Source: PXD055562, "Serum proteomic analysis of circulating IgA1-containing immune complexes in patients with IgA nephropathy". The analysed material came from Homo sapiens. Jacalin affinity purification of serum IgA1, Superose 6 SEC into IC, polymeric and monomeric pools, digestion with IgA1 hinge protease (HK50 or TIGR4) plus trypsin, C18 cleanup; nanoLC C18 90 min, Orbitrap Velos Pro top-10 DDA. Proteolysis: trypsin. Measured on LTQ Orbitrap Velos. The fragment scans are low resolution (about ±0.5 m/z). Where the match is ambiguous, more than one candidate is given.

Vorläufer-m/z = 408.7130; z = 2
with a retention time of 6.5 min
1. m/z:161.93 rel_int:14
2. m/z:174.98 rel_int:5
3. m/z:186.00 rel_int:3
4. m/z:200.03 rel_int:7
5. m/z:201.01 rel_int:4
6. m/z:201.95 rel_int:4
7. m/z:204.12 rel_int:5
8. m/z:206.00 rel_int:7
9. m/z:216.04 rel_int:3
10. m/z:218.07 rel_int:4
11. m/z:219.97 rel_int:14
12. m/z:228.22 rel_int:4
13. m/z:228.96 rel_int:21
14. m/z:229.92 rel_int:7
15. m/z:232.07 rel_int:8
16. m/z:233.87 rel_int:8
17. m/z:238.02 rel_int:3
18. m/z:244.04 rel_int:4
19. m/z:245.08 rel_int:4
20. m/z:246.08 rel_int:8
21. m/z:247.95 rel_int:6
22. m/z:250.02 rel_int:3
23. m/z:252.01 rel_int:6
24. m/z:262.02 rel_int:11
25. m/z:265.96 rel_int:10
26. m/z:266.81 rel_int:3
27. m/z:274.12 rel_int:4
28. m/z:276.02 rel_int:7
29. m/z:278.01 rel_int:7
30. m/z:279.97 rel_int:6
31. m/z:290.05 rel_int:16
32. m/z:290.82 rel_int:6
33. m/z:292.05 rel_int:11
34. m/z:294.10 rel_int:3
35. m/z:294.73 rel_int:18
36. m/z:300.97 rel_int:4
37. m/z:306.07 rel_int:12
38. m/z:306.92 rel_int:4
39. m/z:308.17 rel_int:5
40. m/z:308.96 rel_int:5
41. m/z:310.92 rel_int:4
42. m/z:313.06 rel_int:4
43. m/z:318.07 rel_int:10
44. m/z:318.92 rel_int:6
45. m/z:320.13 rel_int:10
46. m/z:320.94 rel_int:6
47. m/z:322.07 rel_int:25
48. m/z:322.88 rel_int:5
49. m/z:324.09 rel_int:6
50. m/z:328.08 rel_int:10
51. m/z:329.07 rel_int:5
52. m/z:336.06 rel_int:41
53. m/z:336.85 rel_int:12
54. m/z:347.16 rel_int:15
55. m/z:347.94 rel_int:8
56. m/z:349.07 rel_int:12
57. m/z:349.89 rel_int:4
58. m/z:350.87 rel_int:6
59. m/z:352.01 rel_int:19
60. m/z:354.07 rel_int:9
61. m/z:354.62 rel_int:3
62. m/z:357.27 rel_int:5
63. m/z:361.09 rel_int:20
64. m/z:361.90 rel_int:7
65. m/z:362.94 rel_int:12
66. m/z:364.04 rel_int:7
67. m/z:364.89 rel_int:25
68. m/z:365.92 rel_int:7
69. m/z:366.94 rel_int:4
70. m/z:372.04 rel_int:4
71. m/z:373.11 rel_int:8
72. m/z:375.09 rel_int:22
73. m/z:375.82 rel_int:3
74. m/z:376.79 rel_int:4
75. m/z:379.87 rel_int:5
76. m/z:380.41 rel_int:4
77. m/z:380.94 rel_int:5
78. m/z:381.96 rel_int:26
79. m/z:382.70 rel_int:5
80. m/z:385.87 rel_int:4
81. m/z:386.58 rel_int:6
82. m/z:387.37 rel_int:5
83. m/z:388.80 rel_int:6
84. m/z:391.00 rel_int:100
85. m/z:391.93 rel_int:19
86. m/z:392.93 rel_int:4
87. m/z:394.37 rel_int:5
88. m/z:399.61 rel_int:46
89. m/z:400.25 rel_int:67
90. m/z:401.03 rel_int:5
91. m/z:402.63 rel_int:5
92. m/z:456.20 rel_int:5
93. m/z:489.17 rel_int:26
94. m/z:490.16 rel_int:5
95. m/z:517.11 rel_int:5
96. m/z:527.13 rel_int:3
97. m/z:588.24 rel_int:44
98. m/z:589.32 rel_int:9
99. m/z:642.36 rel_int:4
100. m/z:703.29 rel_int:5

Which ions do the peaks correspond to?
{"174.98": "y1", "290.05": "y2", "361.09": "y3", "489.17": "y4", "588.24": "y5", "294.73": "y5^2", "703.29": "y6", "228.96": "b2", "328.08": "b3", "456.20": "b4", "527.13": "b5", "399.61": "prec-H2O^2", "361.90": "y3 isotope", "490.16": "y4 isotope", "589.32": "y5 isotope"}

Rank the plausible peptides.
LDVQADR
Est. probability: 0.98

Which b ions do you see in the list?
b2, b3, b4 and b5.

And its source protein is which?
Fibronectin (FN1, P02751), residues 2466 to 2472.